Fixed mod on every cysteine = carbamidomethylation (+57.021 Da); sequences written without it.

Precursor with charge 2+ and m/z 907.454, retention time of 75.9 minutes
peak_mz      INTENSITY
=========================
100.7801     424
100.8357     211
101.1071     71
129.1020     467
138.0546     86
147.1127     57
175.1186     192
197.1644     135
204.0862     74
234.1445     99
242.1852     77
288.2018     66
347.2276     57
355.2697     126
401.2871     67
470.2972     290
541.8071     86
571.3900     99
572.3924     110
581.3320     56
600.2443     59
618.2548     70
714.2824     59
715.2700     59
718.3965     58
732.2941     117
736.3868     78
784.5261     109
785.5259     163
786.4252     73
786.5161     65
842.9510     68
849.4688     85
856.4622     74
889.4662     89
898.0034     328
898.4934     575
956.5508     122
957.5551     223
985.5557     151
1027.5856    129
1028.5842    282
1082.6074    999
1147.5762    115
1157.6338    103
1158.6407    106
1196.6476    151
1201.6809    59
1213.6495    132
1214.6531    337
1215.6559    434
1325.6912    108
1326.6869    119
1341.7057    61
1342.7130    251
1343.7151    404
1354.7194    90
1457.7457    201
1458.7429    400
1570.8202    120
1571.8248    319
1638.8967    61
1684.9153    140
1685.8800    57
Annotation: imm K (101.1071); y1-H2O (129.1020); y1 (147.1127); y2 (234.1445); y3 (347.2276); y10++ (541.8071); b6-H2O (600.2443); b6 (618.2548); b7-H2O (714.2824); b7-NH3 (715.2700); y6 (718.3965); b7 (732.2941); y9 (985.5557); y10 (1082.6074); y11 (1196.6476); y13 (1354.7194)
Ranked matches:
1) ALDCGTNPPAVEEIISK (99%)
Modifications: only the fixed ones | Calculated mass: 1812.8928 Da | Share of listed intensity explained: 25% | Bonds covered: 8 of 16 | Protein match: Bifunctional fucokinase/L-fucose-1-P-guanylyltransferase (fkp, A0A412XU13) | Position in protein: 866-882 | Protein's organism: Bacteroides intestinalis | Observed mass: 1812.893 Da | Residues whose order the peaks leave open: A1-C4, G5-T6, P9-V11, E12-I14
Likely co-fragmented peptide: KLLDQGEAGDNVGLLLR/2 at m/z 906.00, with y1 (175.1186); b2 (242.1852); y2 (288.2018); b3 (355.2697); y3 (401.2871); b4 (470.2972); y5 (571.3900); y9 (956.5508); y10 (1027.5856); y12 (1213.6495); y13 (1341.7057)

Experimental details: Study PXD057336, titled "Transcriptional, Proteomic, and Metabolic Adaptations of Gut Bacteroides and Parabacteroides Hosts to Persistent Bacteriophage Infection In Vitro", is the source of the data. Digestion protease: trypsin. Instrument and fragmentation method: Orbitrap Exploris 480, HCD.